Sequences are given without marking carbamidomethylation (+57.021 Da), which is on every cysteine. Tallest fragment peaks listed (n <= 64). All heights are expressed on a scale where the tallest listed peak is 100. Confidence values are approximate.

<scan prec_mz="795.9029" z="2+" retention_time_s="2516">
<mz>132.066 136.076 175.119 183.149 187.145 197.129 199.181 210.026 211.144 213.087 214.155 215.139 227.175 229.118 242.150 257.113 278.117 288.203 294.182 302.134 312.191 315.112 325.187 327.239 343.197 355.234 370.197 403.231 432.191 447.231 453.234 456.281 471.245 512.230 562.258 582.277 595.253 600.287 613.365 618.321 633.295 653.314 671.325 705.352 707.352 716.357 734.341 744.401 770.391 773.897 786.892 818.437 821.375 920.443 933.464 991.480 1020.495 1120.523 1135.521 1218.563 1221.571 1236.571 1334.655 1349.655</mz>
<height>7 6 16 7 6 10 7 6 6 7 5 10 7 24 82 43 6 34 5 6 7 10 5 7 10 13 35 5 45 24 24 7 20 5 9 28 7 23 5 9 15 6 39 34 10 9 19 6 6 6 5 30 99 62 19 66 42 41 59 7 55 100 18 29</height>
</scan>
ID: GAILTDSDLSNTDLR 99%
Mods: none; Molecular formula: C65H111N19O27; Calculated mass: 1589.7897 Da; Precursor mass error: +1.0 ppm; Share of listed intensity explained: 36%; Backbone bonds with an ion: 11 of 14; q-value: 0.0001; Precursor neutral mass: 1589.791 Da; Residues the ladder does not order: G1-I3, N11-T12
Explained peaks: y1 175.119, a3 214.155, b3 242.150, y2 288.203, a4 327.239, b4 355.234, y3 403.231, b5 456.281, y5 618.321, y6 705.352, precursor-H2O 2+ 786.892, y7 818.437, y8 933.464, y9 1020.495, y10 1135.521, y11-H2O 1218.563, y11 1236.571, y12 1349.655

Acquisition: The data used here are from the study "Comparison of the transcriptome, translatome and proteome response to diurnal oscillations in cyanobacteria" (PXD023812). The biological material was derived from Synechocystis sp. PCC 6803 substr. GT-I. Bead-beating lysis in 8 M urea/TEAB, DTT/CAA reduction-alkylation, Lys-C then trypsin digestion, C18 Sep-Pak cleanup; nanoLC on 50 cm C18 column, 90 min gradient, Q Exactive HF data-dependent Top 8 acquisition. The sample: strain: PCC 6803 substrain GT-I; material: cells; medium: BG-11; setting: turbidostat photobioreactor, artificial day-night light regime, 7% CO2. Digestion protease: trypsin. Precursors were fragmented using HCD; instrument: Q Exactive HF.